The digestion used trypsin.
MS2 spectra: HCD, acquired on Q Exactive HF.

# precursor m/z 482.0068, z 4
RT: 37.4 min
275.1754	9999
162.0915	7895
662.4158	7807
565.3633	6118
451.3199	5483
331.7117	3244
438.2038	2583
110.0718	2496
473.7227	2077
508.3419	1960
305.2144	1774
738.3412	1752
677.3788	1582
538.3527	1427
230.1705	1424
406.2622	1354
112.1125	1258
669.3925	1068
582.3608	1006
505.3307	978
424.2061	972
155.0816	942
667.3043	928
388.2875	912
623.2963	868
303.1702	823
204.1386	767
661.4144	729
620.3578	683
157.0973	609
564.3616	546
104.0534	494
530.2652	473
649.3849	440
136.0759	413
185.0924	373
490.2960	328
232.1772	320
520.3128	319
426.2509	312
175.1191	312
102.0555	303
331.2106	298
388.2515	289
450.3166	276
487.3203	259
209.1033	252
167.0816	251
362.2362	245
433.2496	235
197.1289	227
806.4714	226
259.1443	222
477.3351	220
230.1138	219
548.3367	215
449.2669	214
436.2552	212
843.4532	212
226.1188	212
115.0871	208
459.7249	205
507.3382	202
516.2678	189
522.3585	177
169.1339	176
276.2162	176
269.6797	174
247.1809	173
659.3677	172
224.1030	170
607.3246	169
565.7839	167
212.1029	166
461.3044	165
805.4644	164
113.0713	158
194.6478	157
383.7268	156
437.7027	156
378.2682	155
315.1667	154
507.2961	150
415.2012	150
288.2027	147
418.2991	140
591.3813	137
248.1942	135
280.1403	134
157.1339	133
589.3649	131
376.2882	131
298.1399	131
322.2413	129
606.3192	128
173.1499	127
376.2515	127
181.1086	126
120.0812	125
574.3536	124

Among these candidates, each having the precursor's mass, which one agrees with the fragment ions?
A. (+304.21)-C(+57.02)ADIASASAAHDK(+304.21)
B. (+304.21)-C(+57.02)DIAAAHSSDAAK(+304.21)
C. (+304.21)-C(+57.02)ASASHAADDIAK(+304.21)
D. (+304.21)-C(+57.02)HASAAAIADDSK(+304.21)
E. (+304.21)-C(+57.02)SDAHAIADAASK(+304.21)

E
Tally of matched b and y ions: 1 for A, 3 for B, 4 for C, 3 for D and 11 for E.

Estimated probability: 0.99
Fragment matches:
- immonium H, 110.0718
- internal AAS-H2O, 212.1029
- internal AAS, 230.1138
- y2++, 269.6797
- internal AHA, 280.1403
- cleaved tag, 305.2144
- y4-H2O++, 331.7117
- b5++, 438.2038
- y1+, 451.3199
- b6++, 473.7227
- y7++, 490.2960
- b7++, 530.2652
- y2+, 538.3527
- b8++, 565.7839
- y3-H2O+, 591.3813
- b9++, 623.2963
- y4-H2O+, 662.4158
- b3+, 667.3043
- b4+, 738.3412